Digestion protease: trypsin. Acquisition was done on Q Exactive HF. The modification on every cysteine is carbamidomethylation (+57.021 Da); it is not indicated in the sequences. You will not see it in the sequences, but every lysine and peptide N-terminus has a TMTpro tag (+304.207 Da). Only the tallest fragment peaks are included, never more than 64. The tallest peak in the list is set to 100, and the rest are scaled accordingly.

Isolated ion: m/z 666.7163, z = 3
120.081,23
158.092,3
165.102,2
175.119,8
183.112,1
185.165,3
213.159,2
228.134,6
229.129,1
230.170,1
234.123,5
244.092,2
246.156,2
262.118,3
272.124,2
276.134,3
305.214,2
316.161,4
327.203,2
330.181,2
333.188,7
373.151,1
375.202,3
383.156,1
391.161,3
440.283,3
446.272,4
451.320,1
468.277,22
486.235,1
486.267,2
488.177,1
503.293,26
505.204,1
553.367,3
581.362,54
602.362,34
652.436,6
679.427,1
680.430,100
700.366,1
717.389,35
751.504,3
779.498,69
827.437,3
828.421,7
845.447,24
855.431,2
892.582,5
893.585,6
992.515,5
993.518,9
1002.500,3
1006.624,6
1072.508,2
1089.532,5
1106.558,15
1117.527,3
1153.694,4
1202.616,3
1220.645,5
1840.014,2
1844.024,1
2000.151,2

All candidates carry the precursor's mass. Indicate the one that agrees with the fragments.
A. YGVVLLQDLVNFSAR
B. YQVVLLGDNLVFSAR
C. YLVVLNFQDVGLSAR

Answer: C
b and y ions matched in the spectrum: 4 for A, 4 for B and 17 for C.

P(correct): 99%
Fragment ions:
175.119 → y1
246.156 → y2
333.188 → y3
446.272 → y4
503.293 → y5
602.362 → y6
717.389 → y7
845.447 → y8
992.515 → y9
1106.558 → y10
468.277 → b1
581.362 → b2
680.430 → b3
779.498 → b4
892.582 → b5
1006.624 → b6
1153.694 → b7
158.092 → y1-NH3
229.129 → y2-NH3
316.161 → y3-NH3
486.267 → y5-NH3
700.366 → y7-NH3
827.437 → y8-H2O
828.421 → y8-NH3
1089.532 → y10-NH3
1202.616 → y11-NH3
440.283 → a1
553.367 → a2
652.436 → a3
751.504 → a4
185.165 → LV-CO internal
213.159 → LV internal
228.134 → LN internal
234.123 → NF-CO internal
244.092 → QD internal
262.118 → NF internal
272.124 → DVG internal
276.134 → FQ internal
327.203 → VLN internal
375.202 → LNF internal
391.161 → FQD internal
505.204 → NFQD internal
120.081 → F immonium
305.214 → whole tag
893.585 → b5 iso1